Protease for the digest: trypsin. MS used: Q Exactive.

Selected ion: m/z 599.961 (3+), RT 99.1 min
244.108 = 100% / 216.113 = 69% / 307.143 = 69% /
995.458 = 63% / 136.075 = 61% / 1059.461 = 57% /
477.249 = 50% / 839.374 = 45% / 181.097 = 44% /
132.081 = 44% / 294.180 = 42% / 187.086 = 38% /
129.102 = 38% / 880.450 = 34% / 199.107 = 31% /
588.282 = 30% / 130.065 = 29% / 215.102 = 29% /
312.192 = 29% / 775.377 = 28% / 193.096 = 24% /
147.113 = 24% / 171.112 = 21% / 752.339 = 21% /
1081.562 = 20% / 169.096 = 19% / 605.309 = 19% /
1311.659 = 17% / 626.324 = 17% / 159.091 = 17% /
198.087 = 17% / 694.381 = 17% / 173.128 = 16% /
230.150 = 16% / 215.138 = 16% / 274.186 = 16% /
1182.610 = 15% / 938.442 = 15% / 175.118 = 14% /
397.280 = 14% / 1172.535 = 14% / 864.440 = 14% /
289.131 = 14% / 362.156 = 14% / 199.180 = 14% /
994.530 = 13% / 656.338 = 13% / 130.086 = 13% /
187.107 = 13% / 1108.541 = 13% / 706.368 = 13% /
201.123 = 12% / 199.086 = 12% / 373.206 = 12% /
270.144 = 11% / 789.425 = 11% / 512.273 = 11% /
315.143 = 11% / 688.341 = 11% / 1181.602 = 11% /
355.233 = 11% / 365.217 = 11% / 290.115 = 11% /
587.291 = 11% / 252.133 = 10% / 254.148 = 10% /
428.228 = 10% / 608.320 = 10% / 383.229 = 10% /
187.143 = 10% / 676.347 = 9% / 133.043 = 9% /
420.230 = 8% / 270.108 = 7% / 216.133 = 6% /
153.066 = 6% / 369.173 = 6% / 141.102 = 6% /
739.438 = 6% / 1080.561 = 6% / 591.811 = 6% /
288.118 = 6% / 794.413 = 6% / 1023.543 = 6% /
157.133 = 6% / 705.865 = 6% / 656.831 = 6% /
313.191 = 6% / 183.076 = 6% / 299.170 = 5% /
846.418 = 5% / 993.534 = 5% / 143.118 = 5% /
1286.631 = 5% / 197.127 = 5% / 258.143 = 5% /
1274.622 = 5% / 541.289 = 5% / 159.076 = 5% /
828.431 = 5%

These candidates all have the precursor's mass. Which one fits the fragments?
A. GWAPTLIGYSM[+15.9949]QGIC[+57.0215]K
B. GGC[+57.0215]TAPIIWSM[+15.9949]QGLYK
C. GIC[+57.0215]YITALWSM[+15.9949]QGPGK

(A)
Matched b and y ions per candidate: 12 for A, 2 for B and 2 for C.

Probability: 0.99
Identified fragments: 244.11 [b2], 216.11 [a2], 307.14 [y2], 995.46 [y9-CH4SO], 136.08 [immonium Y], 1059.46 [y9], 477.25 [y4], 839.37 [y7], 294.18 [int PTL-H2O], 129.10 [y1-H2O], 588.28 [y5-NH3], 312.19 [int PTL], 775.38 [y7-CH4SO], 147.11 [y1], 752.34 [y6], 605.31 [y5], 626.32 [b6], 159.09 [immonium W], 938.44 [y8-CH4SO], 1172.54 [y10], 289.13 [y2-H2O], 130.09 [y1-NH3], 1108.54 [y10-CH4SO], 270.14 [int APT], 315.14 [b3], 688.34 [y6-CH4SO], 290.12 [y2-NH3], 252.13 [int APT-H2O], 608.32 [b6-H2O], 383.23 [int APTL], 133.04 [immonium C(cam)], 420.23 [y3], 299.17 [int QGI]